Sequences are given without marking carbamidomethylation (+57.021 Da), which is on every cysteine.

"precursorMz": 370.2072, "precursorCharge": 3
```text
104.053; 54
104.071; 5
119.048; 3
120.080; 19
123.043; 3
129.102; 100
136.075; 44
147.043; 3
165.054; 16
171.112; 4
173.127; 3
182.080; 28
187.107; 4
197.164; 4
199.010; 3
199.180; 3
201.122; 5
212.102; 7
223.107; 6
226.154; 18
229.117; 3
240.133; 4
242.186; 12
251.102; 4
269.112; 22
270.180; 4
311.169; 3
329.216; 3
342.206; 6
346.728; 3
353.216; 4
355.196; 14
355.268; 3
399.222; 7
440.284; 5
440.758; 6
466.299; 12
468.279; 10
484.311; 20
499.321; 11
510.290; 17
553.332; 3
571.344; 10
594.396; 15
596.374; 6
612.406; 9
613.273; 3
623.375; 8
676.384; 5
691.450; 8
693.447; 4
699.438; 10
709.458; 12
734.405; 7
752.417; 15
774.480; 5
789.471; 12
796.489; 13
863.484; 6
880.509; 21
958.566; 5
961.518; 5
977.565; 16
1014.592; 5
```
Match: MPKELKLSY
Conf.: 99%
Modifications: none
Elemental formula: C51H85N11O14S
Calculated monoisotopic mass: 1107.5998 Da
Mass error: -0.0 ppm
Share of listed intensity explained: 46%
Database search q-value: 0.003
Measured neutral mass: 1107.600 Da
Residues the ladder does not order: K6-L7
Labelled peaks: 104.05 is imm(M); 136.08 is imm(Y); 182.08 is y1; 269.11 is y2; 880.51 is y7; 484.31 is int ELKL; 510.29 is y4; 977.57 is y8; 752.42 is y6; 355.20 is int PKE; 709.46 is int PKELKL; 499.32 is int KELK; 468.28 is int PKEL; 623.38 is y5; 734.41 is y6-18; 863.48 is y7-17; 596.37 is int PKELK; 440.76 is y7^2+; 251.10 is y2-18; 355.27 is int LKL; 329.22 is int KLS

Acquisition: The sample: organism: Homo sapiens infected with Mycobacterium bovis BCG; strain: THP-1; material: macrophage-like cells (PMA-differentiated); treatment: infection with BCG-GFP; extract: HLA class I-bound peptides (W6/32 immunoprecipitation); fraction: pooled even HPLC fractions. A protease was not used on the sample before the peptides were measured. Instrument for these spectra: Orbitrap Fusion Lumos.